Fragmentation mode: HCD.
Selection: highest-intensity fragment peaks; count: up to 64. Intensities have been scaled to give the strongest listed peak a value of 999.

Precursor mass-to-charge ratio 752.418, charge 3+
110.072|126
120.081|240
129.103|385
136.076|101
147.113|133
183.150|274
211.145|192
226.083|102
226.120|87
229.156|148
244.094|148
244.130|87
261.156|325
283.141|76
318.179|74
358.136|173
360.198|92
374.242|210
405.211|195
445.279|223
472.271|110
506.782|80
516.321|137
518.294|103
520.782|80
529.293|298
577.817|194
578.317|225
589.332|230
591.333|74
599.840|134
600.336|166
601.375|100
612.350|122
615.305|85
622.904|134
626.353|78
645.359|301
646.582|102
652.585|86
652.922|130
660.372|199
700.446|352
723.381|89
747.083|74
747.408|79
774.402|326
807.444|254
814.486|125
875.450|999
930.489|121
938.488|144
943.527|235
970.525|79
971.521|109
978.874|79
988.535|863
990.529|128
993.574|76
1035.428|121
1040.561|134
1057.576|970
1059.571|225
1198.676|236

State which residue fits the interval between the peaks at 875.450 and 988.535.
Gap of 113.085 observed, consistent with residue mass 113.084 for leucine or isoleucine (L/I).

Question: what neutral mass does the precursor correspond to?
2254.232 Da; that is (m/z − 1.00728) times 3.

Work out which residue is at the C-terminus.
That is lysine (K).

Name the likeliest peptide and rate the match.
{"KIVM[+15.9949]LVNENPLLTEEAALNK": 0.99}

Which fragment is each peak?
129.103 y_1-H2O | 147.113 y_1 | 183.150 int. PL-CO | 211.145 int. PL | 226.083 int. NE-H2O | 244.094 int. NE | 244.130 y_2-NH3 | 261.156 y_2 | 358.136 int. NEN | 360.198 int. IVM[+15.9949] | 374.242 y_3 | 445.279 y_4 | 472.271 b_8²⁺ | 516.321 y_5 | 520.782 b_9-NH3²⁺ | 529.293 b_9²⁺ | 577.817 b_10²⁺ | 578.317 b_10²⁺ isotope | 591.333 y_11-NH3²⁺ | 599.840 y_11²⁺ | 600.336 y_11²⁺ isotope | 601.375 b_5 | 645.359 y_6 | 700.446 b_6 | 774.402 y_7 | 814.486 b_7 | 875.450 y_8 | 943.527 b_8 | 970.525 y_9-H2O | 988.535 y_9 | 993.574 b_9-CH4SO | 1057.576 b_9 | 1198.676 y_11

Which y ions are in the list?
y1, y2, y3, y4, y5, y6, y7, y8, y9 and y11.

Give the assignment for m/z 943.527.
m/z 943.527 = b_8; the first 8 residues (KIVMLVNE), charge 1+.

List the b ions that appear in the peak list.
b5, b6, b7, b8, b9 and b10.

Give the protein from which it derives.
Ankyrin repeat and MYND domain-containing protein 2 (ANKMY2, Q8IV38), residues 177 to 196.